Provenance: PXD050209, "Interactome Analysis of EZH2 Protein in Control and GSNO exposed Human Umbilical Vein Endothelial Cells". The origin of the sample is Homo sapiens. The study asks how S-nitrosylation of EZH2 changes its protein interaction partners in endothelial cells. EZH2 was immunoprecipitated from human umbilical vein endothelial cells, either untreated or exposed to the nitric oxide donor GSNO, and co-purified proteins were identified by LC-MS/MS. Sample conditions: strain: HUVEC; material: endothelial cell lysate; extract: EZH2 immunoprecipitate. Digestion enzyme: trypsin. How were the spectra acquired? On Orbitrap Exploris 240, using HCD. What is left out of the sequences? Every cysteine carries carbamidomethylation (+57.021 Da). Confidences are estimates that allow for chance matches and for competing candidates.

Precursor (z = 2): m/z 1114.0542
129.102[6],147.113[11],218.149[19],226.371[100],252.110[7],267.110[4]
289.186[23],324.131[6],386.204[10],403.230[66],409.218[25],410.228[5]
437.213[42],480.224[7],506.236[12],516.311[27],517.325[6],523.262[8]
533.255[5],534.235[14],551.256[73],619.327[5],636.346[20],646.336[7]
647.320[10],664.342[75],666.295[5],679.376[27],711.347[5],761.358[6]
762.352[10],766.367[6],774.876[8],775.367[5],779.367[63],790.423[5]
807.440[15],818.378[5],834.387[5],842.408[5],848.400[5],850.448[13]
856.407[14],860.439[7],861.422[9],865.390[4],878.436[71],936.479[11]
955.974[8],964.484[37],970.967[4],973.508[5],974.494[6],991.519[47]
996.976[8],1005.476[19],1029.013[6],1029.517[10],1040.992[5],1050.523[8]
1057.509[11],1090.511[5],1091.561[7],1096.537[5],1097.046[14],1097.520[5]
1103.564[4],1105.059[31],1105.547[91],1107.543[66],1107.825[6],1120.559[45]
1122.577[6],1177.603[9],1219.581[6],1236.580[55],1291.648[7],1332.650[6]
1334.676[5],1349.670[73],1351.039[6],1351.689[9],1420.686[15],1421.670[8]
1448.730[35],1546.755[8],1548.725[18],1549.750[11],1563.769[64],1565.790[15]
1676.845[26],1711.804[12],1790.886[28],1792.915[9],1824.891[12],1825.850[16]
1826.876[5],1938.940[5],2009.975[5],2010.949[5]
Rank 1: LGEHNIEVLEGN[+0.9840]EQ[+0.9840]FINAAK (likely)
Assignments: precursor-17^2 1105.547, b6 664.342, b5 551.256, y4 403.230, y14 1563.769, b4 437.213, y17^2 964.484, precursor-18^2 1105.059, y16 1790.886, y5 516.311, y15 1676.845, a4 409.218, y3 289.186, a6 636.346, b18^2 1005.476, y2 218.149, b15^2 856.407, b5-17 534.235, b16 1824.891, b15 1711.804, y1 147.113, y19^2 1057.509, y18^2+i 1029.517, y4-17 386.204, b6-17 647.320, a5 523.262, y14-17 1546.755, y17-17^2 955.974, b18-17^2 996.976, internal-HN 252.110, b6-18 646.336, y18^2 1029.013, internal-GEH 324.131, y1-18 129.102, b18 2009.975, b17 1938.940, b7-18 775.367, b5-18 533.255, b19^2 1040.992, internal-EH 267.110